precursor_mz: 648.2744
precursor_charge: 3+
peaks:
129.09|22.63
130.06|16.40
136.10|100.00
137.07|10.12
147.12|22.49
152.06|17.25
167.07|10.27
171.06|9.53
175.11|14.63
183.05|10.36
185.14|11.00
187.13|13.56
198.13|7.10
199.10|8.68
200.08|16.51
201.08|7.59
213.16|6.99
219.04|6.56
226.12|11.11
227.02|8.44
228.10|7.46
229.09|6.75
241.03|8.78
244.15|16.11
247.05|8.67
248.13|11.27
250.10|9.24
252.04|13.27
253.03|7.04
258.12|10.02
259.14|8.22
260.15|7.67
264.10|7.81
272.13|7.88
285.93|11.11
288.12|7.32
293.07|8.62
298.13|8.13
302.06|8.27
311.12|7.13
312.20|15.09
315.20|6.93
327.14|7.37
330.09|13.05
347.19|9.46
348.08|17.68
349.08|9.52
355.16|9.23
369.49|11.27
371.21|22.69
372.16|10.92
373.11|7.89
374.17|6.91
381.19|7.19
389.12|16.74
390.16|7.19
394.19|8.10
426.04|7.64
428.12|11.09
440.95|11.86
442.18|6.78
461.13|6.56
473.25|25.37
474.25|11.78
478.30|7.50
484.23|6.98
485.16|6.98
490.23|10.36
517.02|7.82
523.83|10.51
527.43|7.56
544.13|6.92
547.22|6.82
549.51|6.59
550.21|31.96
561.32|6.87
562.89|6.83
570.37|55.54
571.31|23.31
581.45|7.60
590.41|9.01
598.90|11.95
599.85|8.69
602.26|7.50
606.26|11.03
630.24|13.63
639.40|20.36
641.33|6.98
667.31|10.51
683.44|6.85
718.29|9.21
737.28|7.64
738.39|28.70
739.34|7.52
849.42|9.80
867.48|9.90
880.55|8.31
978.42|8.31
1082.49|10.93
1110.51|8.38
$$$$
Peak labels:
136.10  imm. Y
570.37  y5
738.39  y7-H3PO4
473.25  y4
571.31  y5 isotope
129.09  y1-H2O
147.12  y1
639.40  y6-H3PO4
200.08  b2
312.20  b3-NH3
248.13  y2
606.26  b5
183.05  b2-NH3
867.48  y8-H3PO4
849.42  b8
718.29  b6-NH3
1110.51  y11-H3PO4
978.42  b9
737.28  y6
527.43  y10-H3PO4 2+
739.34  y7-H3PO4 isotope
311.12  b3-H2O
Putative peptide: AQENYEGGEEVS(+79.97)PPQTK (confidence 99%)
Molecular formula: C78H120N21O35P
Theoretical neutral mass: 1941.7993 Da
Explained intensity: 36%
Bonds covered: 9 of 16
Source protein: Ubiquitin carboxyl-terminal hydrolase 9X (Usp9x, P70398)
Taxon: Mus musculus
Measured neutral mass: 1941.801 Da

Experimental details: Species of origin: Mus musculus. Acquired on Orbitrap Fusion Lumos. The fragment scans are low resolution (about ±0.5 m/z).